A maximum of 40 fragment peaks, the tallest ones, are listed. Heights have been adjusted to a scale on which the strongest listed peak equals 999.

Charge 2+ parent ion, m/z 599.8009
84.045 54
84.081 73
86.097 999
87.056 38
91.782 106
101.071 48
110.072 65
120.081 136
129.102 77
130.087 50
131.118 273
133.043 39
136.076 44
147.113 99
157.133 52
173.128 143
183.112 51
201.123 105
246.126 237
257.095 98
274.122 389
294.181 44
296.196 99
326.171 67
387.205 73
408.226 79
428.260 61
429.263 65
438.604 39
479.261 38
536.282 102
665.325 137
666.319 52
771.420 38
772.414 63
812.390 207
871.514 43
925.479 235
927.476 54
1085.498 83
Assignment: IC[Carbamidomethyl]LFEGANFK
Estimated probability: 99%
Mods: carbamidomethylation on C2; Precursor error: +1.7 ppm; Intensity explained: 67%; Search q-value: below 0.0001; From protein: Beta-crystallin B1 (Crybb1, Q9WVJ5); Position in protein: 149-158; Species: Mus musculus; Order taken from the database: none
Assignments:
Imm-E-H2O	84.045
Imm-K-NH3	84.081
Imm-L/I	86.097
Imm-N	87.056
Imm-F	120.081
y1-H2O+	129.102
y1-NH3+	130.087
Imm-C(cam)	133.043
y1+	147.113
a2+	246.126
b2+	274.122
y2+	294.181
b3+	387.205
y3+	408.226
y4+	479.261
y5+	536.282
y6+	665.325
y7+	812.390
y8+	925.479
y9+	1085.498

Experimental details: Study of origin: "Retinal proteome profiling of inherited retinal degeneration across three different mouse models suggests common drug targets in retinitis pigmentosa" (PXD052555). The biological material was derived from Mus musculus. The sample: material: retina; genotype: Pde6b rd10 homozygous; health: retinitis pigmentosa model; time: postnatal day 38; setting: dark rearing to postnatal day 28, then cyclic light rearing for 9 days; sex: male. Protein digestion was performed with trypsin. Which instrument and fragmentation? Q Exactive and HCD.